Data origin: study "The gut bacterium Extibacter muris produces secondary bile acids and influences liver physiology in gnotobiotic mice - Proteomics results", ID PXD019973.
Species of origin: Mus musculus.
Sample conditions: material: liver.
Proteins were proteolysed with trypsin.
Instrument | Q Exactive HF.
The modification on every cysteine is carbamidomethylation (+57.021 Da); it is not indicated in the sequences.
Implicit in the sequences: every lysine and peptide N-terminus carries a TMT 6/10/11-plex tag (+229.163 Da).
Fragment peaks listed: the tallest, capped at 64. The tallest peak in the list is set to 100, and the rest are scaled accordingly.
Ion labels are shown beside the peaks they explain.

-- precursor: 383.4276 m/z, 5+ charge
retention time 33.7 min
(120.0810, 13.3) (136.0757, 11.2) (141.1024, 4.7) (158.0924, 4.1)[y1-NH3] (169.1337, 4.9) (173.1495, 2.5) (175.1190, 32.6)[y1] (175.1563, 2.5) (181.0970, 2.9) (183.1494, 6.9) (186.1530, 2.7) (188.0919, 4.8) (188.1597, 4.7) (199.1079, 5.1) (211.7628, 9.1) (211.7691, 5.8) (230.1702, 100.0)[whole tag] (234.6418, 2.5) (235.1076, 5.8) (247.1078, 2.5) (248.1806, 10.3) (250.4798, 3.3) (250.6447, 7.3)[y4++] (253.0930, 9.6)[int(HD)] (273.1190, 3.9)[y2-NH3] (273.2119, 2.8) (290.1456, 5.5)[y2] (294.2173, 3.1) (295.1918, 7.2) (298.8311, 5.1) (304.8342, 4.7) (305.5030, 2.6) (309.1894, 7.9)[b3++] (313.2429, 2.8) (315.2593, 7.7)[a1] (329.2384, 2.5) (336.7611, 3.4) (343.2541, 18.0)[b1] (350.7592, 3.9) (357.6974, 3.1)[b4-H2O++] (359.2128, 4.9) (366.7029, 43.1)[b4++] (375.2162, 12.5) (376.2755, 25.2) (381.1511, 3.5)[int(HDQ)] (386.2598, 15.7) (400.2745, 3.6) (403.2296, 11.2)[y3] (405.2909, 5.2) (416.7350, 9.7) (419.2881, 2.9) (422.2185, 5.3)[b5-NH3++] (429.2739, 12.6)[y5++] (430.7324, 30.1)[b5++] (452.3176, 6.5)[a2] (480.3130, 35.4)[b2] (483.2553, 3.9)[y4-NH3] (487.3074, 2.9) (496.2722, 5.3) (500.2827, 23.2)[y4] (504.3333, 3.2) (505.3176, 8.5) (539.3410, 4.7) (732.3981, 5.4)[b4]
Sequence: IHHDQPVKPLDR (99%)
Modifications: only the fixed ones; Monoisotopic mass: 1912.1049 Da; Intensity explained: 60%; Backbone bonds with an ion: 10 of 11; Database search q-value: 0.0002; Neutral mass: 1912.102 Da